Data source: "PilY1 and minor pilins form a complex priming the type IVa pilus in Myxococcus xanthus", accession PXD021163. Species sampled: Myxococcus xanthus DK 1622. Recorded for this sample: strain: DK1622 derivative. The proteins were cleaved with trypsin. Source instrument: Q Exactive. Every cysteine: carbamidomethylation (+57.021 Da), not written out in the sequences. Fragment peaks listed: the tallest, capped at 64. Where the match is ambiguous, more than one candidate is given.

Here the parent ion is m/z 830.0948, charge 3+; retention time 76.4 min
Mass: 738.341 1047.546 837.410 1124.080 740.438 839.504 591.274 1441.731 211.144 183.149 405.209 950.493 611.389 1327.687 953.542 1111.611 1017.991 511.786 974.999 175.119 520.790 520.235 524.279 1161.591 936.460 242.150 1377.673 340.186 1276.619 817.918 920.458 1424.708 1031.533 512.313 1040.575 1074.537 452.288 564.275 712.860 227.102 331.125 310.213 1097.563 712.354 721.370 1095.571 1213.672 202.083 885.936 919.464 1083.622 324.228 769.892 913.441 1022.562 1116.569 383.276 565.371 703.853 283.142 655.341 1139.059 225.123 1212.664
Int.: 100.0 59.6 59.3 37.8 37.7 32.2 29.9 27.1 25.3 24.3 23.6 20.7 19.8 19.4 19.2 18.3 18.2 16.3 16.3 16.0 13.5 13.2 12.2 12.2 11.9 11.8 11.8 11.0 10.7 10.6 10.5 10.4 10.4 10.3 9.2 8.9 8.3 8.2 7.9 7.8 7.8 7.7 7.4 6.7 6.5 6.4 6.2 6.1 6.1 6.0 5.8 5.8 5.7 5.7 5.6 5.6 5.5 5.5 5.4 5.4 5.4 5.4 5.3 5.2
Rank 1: RILEVEVNSATDNPLVFADTER, probability 99%
PTMs: none | Bond coverage: 17 of 21 | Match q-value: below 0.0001 | Protein's organism: Myxococcus xanthus | Neutral mass: 2487.263 Da | Order taken from the database: R1-L3, E4-V5, T20-E21
Identified fragments: y1+ at 175.119 | y3+ at 405.209 | y4+ at 520.235 | y5+ at 591.274 | y6+ at 738.341 | y7+ at 837.410 | y8+ at 950.493 | y9+ at 1047.546 | y9++ at 524.279 | y10+ at 1161.591 | y11+ at 1276.619 | y12+ at 1377.673 | b3+ at 383.276 | b5+ at 611.389 | b6+ at 740.438 | b7+ at 839.504 | b8+ at 953.542 | b9+ at 1040.575 | b9++ at 520.790 | b10+ at 1111.611 | b11+ at 1212.664 | b12+ at 1327.687 | b13+ at 1441.731 | b13++ at 721.370 | b14++ at 769.892 | b9-H2O+ at 1022.562 | b9-H2O++ at 511.786 | b12-H2O++ at 655.341 | b13-NH3+ at 1424.708 | b13-NH3++ at 712.860 | b15-NH3++ at 817.918 | a10+ at 1083.622 | int PL-CO at 183.149 | int NS at 202.083 | int PL at 211.144 | int PLV at 310.213 | int TDN at 331.125 | b11+ iso1 at 1213.672